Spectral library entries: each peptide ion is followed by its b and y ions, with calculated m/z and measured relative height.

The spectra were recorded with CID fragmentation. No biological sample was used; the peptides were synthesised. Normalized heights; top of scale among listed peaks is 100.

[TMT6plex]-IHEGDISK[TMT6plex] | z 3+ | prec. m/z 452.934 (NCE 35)
240.660	3	b(2)++
288.700	2	y(3)++
305.182	9	b(3)++
333.692	9	b(4)++
343.254	3	b(1)
374.724	2	y(5)++
376.276	16	y(1)
391.206	100	b(5)++
439.245	7	y(6)++
463.308	61	y(2)
480.313	14	b(2)
491.264	8	b(7)++
507.775	2	y(7)++
576.392	14	y(3)
609.356	2	b(3)
691.419	4	y(4)
748.440	5	y(5)
781.404	5	b(5)

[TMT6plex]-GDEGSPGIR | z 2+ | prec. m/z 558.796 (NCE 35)
175.119	16	y(1)
287.192	4	b(1)
288.203	7	y(2)
345.224	2	y(3)
402.219	100	b(2)
415.704	3	y(8)++
442.277	26	y(4)
529.309	6	y(5)
531.261	44	b(3)
586.331	59	y(6)
588.283	8	b(4)
675.315	69	b(5)
715.373	86	y(7)
772.367	2	b(6)
829.389	37	b(7)
830.400	15	y(8)
942.473	41	b(8)

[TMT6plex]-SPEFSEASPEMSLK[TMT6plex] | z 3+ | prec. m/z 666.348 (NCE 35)
317.202	1	b(1)
376.276	57	y(1)
467.267	29	y(6)++
489.360	25	y(2)
510.783	5	y(7)++
543.298	2	b(3)
546.302	100	y(8)++
576.392	14	y(3)
610.823	1	y(9)++
654.339	8	y(10)++
690.366	7	b(4)
707.432	6	y(4)
777.398	2	b(5)
836.475	2	y(5)
906.441	5	b(6)
933.528	13	y(6)
977.478	8	b(7)
1020.560	2	y(7)
1064.510	22	b(8)

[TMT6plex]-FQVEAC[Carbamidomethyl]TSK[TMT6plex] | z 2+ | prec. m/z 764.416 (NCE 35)
376.276	22	y(1)
377.239	41	b(1)
462.737	1	y(6)++
463.308	24	y(2)
505.297	86	b(2)
564.355	29	y(3)
576.300	24	y(8)++
604.366	48	b(3)
724.386	49	y(4)
733.408	100	b(4)
795.423	87	y(5)
804.445	35	b(5)
924.466	83	y(6)
964.476	20	b(6)
1023.534	62	y(7)
1065.524	13	b(7)
1151.593	44	y(8)
1152.556	25	b(8)

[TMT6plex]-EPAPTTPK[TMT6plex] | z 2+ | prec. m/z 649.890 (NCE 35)
359.213	82	b(1)
376.276	8	y(1)
386.742	10	y(5)++
422.260	8	y(6)++
456.266	6	b(2)
470.787	5	y(7)++
473.328	56	y(2)
527.303	26	b(3)
574.376	12	y(3)
624.355	5	b(4)
675.424	4	y(4)
725.403	5	b(5)
772.477	43	y(5)
826.451	15	b(6)
843.514	3	y(6)
923.504	4	b(7)
940.567	100	y(7)

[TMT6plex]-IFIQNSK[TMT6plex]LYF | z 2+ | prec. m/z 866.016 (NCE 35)
343.254	19	b(1)
490.323	27	b(2)
603.407	18	b(3)
645.403	53	b(7)++
701.945	61	b(8)++
731.465	14	b(4)
783.476	100	b(9)++
799.492	6	y(4)
845.508	8	b(5)
886.524	8	y(5)
932.540	5	b(6)
1000.567	17	y(6)
1128.625	25	y(7)
1241.709	18	y(8)
1388.778	35	y(9)

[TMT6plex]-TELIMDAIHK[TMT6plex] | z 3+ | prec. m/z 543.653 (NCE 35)
257.171	68	y(2)++
313.713	13	y(3)++
349.232	28	y(4)++
376.276	67	y(1)
406.745	6	y(5)++
460.260	4	b(2)
472.265	6	y(6)++
513.335	100	y(2)
528.807	3	y(7)++
573.345	13	b(3)
585.349	2	y(8)++
626.419	15	y(3)
627.342	39	b(9)++
686.429	43	b(4)
697.456	3	y(4)
812.483	4	y(5)
817.469	6	b(5)
932.496	25	b(6)
943.523	1	y(6)
1003.533	28	b(7)
1116.617	23	b(8)

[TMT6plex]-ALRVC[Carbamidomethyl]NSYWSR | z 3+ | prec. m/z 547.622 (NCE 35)
175.119	15	y(1)
262.151	9	y(2)
285.700	18	b(3)++
301.207	12	b(1)
306.150	3	y(4)++
335.234	3	b(4)++
414.291	29	b(2)
415.249	15	b(5)++
448.230	32	y(3)
472.271	21	b(6)++
486.703	6	y(7)++
515.787	38	b(7)++
536.237	26	y(8)++
570.393	6	b(3)
597.319	59	b(8)++
611.294	29	y(4)
614.288	9	y(9)++
669.461	21	b(4)
670.830	35	y(10)++
690.358	88	b(9)++
698.326	38	y(5)
733.874	100	b(10)++
812.369	35	y(6)
972.399	12	y(7)
1071.468	9	y(8)
1193.630	9	b(8)

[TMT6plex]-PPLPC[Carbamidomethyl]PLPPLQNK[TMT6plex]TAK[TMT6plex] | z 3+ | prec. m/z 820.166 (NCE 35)
376.276	10	y(1)
447.313	4	y(2)
453.313	1	y(4)++
510.334	5	y(5)++
537.360	28	b(3)
548.361	5	y(3)
574.364	5	y(6)++
630.906	2	y(7)++
679.432	5	y(8)++
727.958	100	y(9)++
784.500	4	y(10)++
794.443	16	b(5)
833.027	7	y(11)++
891.496	1	b(6)
905.618	4	y(4)
913.042	4	y(12)++
956.068	7	b(13)++
961.569	23	y(13)++
1004.580	31	b(7)
1006.592	7	b(14)++
1018.111	2	y(14)++
1019.661	5	y(5)
1042.111	10	b(15)++
1066.637	11	y(15)++
1147.720	4	y(6)
1260.804	1	y(7)
1311.770	2	b(10)
1357.857	6	y(8)
1439.828	1	b(11)
1454.910	21	y(9)
1665.046	2	y(11)